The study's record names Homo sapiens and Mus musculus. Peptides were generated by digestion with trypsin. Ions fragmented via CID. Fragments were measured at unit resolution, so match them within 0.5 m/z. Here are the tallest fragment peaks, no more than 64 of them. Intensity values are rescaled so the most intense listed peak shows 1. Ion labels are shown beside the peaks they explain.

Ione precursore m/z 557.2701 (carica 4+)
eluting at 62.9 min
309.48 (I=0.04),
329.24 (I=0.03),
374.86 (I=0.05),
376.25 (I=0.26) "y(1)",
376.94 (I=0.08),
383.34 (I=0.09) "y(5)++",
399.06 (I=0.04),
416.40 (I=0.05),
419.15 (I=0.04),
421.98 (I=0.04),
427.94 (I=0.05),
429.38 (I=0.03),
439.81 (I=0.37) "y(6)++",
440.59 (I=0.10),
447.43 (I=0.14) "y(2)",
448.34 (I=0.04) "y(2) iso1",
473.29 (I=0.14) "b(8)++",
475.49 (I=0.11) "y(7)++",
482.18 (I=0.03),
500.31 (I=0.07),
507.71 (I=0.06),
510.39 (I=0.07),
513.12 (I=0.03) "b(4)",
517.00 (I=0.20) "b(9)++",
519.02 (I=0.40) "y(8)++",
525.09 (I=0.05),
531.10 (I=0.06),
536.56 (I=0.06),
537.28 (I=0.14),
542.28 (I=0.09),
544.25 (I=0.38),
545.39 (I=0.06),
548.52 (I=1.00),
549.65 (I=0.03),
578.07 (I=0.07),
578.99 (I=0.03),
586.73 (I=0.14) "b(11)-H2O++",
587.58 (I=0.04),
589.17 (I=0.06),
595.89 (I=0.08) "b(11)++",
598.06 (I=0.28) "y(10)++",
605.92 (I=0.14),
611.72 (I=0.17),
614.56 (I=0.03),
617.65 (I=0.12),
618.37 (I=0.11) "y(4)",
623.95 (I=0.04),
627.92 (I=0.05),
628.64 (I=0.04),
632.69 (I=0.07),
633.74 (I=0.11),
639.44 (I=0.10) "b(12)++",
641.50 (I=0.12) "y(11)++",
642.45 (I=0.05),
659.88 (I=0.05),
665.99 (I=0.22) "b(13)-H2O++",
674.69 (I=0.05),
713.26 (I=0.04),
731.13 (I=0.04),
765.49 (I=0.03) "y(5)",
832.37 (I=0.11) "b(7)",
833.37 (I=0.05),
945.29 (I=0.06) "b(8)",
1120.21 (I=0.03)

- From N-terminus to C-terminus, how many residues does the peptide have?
  Number of residues: 19.

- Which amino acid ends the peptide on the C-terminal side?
  Residue: lysine (K).

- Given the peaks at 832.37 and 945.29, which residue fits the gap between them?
  Measured gap 112.92 versus residue mass 113.08: a match to leucine or isoleucine (L/I).

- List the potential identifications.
  YFDSFGDLSSASAIM[Oxidation]GNAK[TMT6plex]
Confidence in the match: secure, 99%